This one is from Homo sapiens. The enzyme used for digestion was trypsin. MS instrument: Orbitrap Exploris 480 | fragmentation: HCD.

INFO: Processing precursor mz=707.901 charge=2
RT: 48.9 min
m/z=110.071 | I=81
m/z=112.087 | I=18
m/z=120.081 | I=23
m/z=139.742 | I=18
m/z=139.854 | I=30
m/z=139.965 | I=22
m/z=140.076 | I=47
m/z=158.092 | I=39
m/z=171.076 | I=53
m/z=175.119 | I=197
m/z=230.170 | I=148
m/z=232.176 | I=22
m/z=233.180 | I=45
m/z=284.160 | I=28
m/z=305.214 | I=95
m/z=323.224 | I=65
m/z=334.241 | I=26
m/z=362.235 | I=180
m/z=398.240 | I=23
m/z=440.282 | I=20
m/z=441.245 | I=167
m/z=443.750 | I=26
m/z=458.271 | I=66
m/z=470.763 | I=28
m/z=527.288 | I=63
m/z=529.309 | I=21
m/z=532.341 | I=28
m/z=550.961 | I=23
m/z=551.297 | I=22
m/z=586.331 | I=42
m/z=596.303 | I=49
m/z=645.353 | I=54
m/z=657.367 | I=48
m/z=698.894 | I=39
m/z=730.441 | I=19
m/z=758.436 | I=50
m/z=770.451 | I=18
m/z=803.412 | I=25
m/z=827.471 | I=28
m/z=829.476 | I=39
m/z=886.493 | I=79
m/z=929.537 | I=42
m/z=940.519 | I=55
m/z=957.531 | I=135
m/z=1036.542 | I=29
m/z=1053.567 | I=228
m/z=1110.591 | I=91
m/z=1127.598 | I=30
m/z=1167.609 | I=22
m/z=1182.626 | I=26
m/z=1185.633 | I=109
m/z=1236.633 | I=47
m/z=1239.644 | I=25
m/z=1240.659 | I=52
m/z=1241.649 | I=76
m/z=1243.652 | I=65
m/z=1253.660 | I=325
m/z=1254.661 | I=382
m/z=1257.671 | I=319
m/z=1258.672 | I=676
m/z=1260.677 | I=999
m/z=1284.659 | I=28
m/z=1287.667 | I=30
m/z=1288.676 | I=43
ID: (tmtpro)-GP(ox)P(ox)GLAGAP(ox)GLR
How sure: 0.75
Other candidates: another sequence or form, probability 0.25
Peak labels: 175.119 [y1]; 458.271 [y4]; 529.309 [y5]; 586.331 [y6]; 657.367 [y7]; 770.451 [y8]; 827.471 [y9]; 940.519 [y10]; 470.763 [y10²⁺]; 1053.567 [y11]; 527.288 [y11²⁺]; 362.235 [b1]; 645.353 [b4]; 758.436 [b5]; 829.476 [b6]; 886.493 [b7]; 957.531 [b8]; 1127.598 [b10]; 158.092 [y1-NH3]; 441.245 [y4-NH3]; 1036.542 [y11-NH3]; 334.241 [a1]; 730.441 [a5]; 929.537 [a8]; 698.894 [precursor-H2O²⁺]; 284.160 [int(P(ox)GL)]; 112.087 [immonium R-NH3]; 305.214 [whole tag]